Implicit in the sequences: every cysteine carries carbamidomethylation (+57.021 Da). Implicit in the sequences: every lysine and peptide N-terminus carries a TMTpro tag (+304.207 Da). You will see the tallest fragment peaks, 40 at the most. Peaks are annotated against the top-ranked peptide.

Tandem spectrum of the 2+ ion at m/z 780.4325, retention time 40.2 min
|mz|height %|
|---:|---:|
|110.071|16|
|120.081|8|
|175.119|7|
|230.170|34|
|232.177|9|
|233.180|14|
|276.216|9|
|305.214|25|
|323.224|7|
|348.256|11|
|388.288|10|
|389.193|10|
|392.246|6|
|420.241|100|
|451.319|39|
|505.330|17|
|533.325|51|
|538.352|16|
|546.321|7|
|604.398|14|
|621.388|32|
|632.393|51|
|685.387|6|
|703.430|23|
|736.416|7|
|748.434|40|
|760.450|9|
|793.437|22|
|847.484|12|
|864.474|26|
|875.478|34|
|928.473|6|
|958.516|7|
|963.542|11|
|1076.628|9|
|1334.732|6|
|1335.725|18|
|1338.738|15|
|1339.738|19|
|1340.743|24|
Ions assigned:
305.214,tag ion
392.246,a1
420.241,b1
451.319,y1
505.330,a2
533.325,b2
538.352,y2
604.398,a3
621.388,y3-CH4SO
632.393,b3
685.387,y3
703.430,b4
736.416,y4-CH4SO
748.434,p-CH4SO++
760.450,b5
793.437,y5-CH4SO
847.484,a6
864.474,y6-CH4SO
875.478,b6
928.473,y6
958.516,b7-CH4SO
963.542,y7-CH4SO
1076.628,y8-CH4SO
First choice: DIVAGDM[Oxidation]SK (confidence 99%)
Mods: oxidation on M7; Chemical formula: C54[13C]14H116N12[15N]4O22S; Calculated mass: 1558.8522 Da; Precursor mass error: -1.1 ppm; Matched intensity: 72%; Protein: Lymphocyte-specific protein 1 (LSP1, P33241); Location: 285-293; Organism: Homo sapiens

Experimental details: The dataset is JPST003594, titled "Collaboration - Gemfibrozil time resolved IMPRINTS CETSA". Derived from Homo sapiens. Sample details: strain: PC3; fraction: 7. Proteins were proteolysed with trypsin. Data were collected with HCD fragmentation on Q Exactive.